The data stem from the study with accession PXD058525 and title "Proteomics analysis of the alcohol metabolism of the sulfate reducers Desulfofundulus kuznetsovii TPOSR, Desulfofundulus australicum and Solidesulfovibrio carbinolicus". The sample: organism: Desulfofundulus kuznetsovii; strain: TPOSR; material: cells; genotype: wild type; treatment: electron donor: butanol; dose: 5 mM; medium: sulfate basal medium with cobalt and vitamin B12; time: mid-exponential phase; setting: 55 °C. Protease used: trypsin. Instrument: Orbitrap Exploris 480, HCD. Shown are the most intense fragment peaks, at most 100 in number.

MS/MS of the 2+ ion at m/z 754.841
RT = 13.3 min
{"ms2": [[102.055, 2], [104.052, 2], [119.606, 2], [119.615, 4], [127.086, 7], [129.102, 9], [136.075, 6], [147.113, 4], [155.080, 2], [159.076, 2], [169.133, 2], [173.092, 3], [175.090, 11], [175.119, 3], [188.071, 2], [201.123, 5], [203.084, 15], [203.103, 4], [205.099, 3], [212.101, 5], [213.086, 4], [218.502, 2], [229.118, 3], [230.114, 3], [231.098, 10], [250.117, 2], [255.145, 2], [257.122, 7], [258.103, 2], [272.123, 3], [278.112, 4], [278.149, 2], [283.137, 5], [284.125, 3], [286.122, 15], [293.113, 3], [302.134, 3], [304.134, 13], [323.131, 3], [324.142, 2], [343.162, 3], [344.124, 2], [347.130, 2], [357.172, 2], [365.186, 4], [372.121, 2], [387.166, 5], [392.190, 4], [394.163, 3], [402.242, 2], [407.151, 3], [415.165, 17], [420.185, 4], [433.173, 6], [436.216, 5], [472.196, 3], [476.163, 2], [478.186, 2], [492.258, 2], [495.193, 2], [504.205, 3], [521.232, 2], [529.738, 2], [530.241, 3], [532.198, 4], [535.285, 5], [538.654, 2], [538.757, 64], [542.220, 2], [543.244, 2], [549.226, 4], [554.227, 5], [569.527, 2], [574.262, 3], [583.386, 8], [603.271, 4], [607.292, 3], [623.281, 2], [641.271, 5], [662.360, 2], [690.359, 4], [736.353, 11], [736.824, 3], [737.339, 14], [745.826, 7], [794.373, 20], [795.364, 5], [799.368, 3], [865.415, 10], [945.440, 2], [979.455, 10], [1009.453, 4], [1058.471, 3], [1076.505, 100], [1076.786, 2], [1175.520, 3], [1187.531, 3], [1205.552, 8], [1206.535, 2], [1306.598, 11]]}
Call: AMTEPNAGSDVASMK
Confidence: almost certain, 99%
Modified residues: none
Elemental formula: C60H101N17O24S2
Backbone bonds with an ion: 12 of 14
Neutral mass: 1507.667 Da
Specificity: one end was not made by the enzyme
Order not fixed by the main ion series: A1-M2, S9-D10
Ion assignments: 102.055 = imm(E), 104.052 = imm(M), 129.102 = y1-H2O, 147.113 = y1, 159.076 = int AS, 175.090 = a2, 203.084 = b2, 203.103 = int TE-CO, 212.101 = int PN, 213.086 = int TE-H2O, 231.098 = int TE, 278.149 = y2, 284.125 = int SDV-H2O, 286.122 = b3-H2O, 302.134 = int SDV, 304.134 = b3, 365.186 = y3, 415.165 = b4-H2O, 433.173 = b4, 436.216 = y4, 530.241 = y11-NH3(2+), 535.285 = y5, 538.757 = y11(2+), 542.220 = int PNAGSD, 603.271 = y12(2+), 737.339 = y7, 745.826 = parent-H2O(2+), 794.373 = y8, 865.415 = y9, 979.455 = y10, 1076.505 = y11, 1187.531 = y12-H2O, 1205.552 = y12, 1306.598 = y13